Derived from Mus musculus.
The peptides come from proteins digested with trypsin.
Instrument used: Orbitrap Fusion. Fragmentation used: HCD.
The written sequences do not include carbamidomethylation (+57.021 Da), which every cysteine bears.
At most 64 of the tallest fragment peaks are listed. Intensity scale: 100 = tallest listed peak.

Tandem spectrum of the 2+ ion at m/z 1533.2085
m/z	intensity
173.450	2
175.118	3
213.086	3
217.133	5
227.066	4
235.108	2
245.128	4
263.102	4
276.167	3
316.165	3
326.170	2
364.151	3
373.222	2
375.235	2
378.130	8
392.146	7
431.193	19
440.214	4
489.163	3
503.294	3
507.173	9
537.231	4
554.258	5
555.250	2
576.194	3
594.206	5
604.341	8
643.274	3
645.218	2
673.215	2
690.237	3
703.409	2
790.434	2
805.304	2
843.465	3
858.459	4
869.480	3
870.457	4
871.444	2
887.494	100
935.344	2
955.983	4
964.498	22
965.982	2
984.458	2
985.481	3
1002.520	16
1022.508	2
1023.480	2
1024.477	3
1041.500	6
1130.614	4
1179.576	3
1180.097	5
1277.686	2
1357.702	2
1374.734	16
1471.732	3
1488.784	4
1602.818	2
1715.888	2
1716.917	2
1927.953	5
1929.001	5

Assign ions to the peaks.
y1 +R = 175.118, y2 +T = 276.167, y3 +V = 375.235, y4 +Q = 503.294, y5 +T = 604.341, y6 +V = 703.409, y7 +S = 790.434, y8 +P = 887.494, y9 +D = 1002.520, y10 +K = 1130.614, y11 +F = 1277.686, y12 +P = 1374.734, y13 +N = 1488.784, y14 +N = 1602.818, y15 2+ +L = 858.459, y17 2+ +PD = 964.498, b3 +[Acetyl]-SDF = 392.146, b4 +D = 507.173, b5 +S = 594.206, b7 +NP = 805.304, y8-H2O = 869.480, y12-NH3 = 1357.702, y17-NH3 2+ = 955.983, b2-H2O = 227.066, b4-H2O = 489.163, b5-H2O = 576.194, b6-H2O = 690.237, b8-NH3 = 935.344, a3 = 364.151, int(DP) = 213.086, int(PF-CO) = 217.133, int(DF-CO) = 235.108, int(PF) = 245.128, int(DF) = 263.102, int(PFA) = 316.165, int(PDL) = 326.170, int(PFK) = 373.222, int(DFD) = 378.130, int(PFAD) = 431.193, int(PDLN) = 440.214, int(PDLNN) = 554.258, int(PFADPD) = 643.274

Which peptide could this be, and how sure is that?
[Acetyl]-SDFDSNPFADPDLNNPFKDPSVTQVTR (confidence 99%)

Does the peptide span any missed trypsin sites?
The count is 1, after K18.

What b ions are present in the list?
b3, b4, b5 and b7.

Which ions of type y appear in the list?
y1, y2, y3, y4, y5, y6, y7, y8, y9, y10, y11, y12, y13, y14, y15 and y17.